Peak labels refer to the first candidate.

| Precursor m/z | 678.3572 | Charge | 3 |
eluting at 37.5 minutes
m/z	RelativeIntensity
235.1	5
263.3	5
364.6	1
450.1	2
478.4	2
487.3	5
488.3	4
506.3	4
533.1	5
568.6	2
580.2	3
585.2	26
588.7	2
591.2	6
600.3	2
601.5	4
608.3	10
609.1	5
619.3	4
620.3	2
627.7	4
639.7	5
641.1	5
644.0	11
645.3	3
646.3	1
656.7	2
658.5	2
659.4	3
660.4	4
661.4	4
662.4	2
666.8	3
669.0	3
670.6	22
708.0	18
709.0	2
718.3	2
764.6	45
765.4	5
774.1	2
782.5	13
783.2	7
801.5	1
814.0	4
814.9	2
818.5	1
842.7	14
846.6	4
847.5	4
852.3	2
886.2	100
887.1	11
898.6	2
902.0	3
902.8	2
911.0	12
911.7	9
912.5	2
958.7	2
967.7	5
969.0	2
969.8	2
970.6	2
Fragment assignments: 886.2 is y18 2+, 764.6 is y15 2+, 585.2 is y18-H2O 3+, 670.6 is y6, 708.0 is y14 2+, 842.7 is y17 2+, 644.0 is y13 2+, 608.3 is y12 2+, 967.7 is y19 2+, 235.1 is a2, 263.3 is b2, 619.3 is b6, 814.0 is y16 2+, 506.3 is b5, 620.3 is b6 isotope
Putative IDs:
  VYSGVLQAGSTVSNPGRGQR, probability 99%
Molecular formula: C85H141N29O29 | Calculated mass: 2032.0450 Da | Bond coverage: 9 of 19 | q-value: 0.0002 | From protein: Elongation factor G (fusA, A0A1E7YXP9) | Residues: 337-356 | Precursor neutral mass: 2032.050 Da | Stretches of unproven order: G9-N14, P15-R20

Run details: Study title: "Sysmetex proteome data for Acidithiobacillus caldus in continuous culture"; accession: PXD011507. The biological material was derived from Acidithiobacillus caldus. The sample: strain: DSM 8584; genome: GCF_000175575.2; setting: axenic continuous culture, 38 °C; medium: Mackintosh basal salt medium with 5 mM potassium tetrathionate, pH 2.0. Enzyme: trypsin. Fragmentation by CID; spectra measured on LTQ Orbitrap Elite. Expect fragment mass errors of up to 0.5 m/z.